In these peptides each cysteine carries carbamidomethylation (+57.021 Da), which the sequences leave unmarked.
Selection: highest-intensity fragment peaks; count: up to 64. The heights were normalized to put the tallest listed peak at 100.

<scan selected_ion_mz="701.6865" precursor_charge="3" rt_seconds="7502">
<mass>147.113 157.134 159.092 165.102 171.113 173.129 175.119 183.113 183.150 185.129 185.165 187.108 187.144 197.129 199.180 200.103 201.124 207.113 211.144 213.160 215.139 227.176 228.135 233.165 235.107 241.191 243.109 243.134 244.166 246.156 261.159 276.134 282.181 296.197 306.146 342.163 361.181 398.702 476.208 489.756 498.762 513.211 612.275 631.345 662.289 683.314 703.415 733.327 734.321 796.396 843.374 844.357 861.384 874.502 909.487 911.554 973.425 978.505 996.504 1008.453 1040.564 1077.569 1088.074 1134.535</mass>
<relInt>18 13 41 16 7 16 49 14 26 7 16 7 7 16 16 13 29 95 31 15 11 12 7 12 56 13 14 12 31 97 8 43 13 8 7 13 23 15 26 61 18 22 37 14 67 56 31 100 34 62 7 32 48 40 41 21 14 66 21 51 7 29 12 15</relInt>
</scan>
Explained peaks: [(157.134, "int(AL-CO)"), (159.092, "Imm-W"), (171.113, "int(VA)"), (173.129, "int(LS-CO)"), (175.119, "y_1"), (183.113, "int(LS-H2O)"), (185.129, "int(AL)"), (187.108, "int(SV)"), (199.180, "int(LL-CO)"), (200.103, "int(QA)"), (201.124, "int(LS)"), (227.176, "int(LL)"), (243.109, "b_2-H2O"), (246.156, "y_2"), (276.134, "int(FQ)"), (342.163, "b_6++"), (361.181, "y_3"), (398.702, "b_7++"), (476.208, "y_4"), (489.756, "b_9-H2O++"), (498.762, "b_9++"), (513.211, "b_4"), (612.275, "b_5"), (662.289, "y_5"), (683.314, "b_6"), (733.327, "y_6"), (796.396, "b_7"), (843.374, "y_7-H2O"), (844.357, "y_7-NH3"), (861.384, "y_7"), (909.487, "b_8"), (978.505, "b_9-H2O"), (996.504, "b_9"), (1008.453, "y_8"), (1077.569, "b_10-H2O")]
Peptide: (+26.02)-FSDHVALLSVFQAWDDAR
Assignment confidence: tentative
Precursor neutral mass: 2102.038 Da

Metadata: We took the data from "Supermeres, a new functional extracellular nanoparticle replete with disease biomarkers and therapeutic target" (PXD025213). Derived from Homo sapiens. Digestion of the proteins employed trypsin. Recorded with HCD fragmentation (instrument: Q Exactive Plus).